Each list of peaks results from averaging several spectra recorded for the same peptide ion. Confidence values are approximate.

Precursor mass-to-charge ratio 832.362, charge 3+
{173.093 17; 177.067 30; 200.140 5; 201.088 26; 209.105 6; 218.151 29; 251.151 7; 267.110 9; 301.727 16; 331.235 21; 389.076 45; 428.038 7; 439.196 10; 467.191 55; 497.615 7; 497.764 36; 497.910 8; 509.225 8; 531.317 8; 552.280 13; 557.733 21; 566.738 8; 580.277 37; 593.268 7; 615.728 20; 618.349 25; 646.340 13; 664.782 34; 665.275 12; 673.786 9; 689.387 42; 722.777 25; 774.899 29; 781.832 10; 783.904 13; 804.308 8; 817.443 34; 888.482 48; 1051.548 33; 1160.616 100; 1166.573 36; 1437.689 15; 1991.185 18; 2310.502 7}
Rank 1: AEEHISSS[Phospho]HGDVDYAQASAELAK
Reliability: 0.40
Alternative assignments: AEEHISS[Phospho]SHGDVDYAQASAELAK (0.35); AEEHIS[Phospho]SSHGDVDYAQASAELAK (0.20)
From protein: ATP synthase epsilon chain (atpC, P0A6E6)
Position in protein: 102-124
Peaks accounted for (best match):
{173.093 17 <a2>; 177.067 30 <n/a>; 200.140 5 <y2-18>; 201.088 26 <b2>; 209.105 6 <n/a>; 218.151 29 <y2>; 251.151 7 <internal HI>; 267.110 9 <internal EH>; 301.727 16 <n/a>; 331.235 21 <y3>; 389.076 45 <n/a>; 428.038 7 <n/a>; 439.196 10 <a4>; 467.191 55 <b4>; 497.615 7 <n/a>; 497.764 36 <n/a>; 497.910 8 <n/a>; 509.225 8 <b10-98^2>; 531.317 8 <y5>; 552.280 13 <a5>; 557.733 21 <n/a>; 566.738 8 <b11-98^2>; 580.277 37 <b5>; 593.268 7 <n/a>; 615.728 20 <b11^2>; 618.349 25 <y6>; 646.340 13 <n/a>; 664.782 34 <n/a>; 665.275 12 <n/a>; 673.786 9 <b13-98^2>; 689.387 42 <y7>; 722.777 25 <b13^2>; 774.899 29 <n/a>; 781.832 10 <n/a>; 783.904 13 <n/a>; 804.308 8 <b14^2>; 817.443 34 <y8>; 888.482 48 <y9>; 1051.548 33 <y10>; 1160.616 100 <n/a>; 1166.573 36 <y11>; 1437.689 15 <y14>; 1991.185 18 <n/a>; 2310.502 7 <n/a>}

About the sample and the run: The sample was obtained from Escherichia coli. Precursor fragmentation: HCD.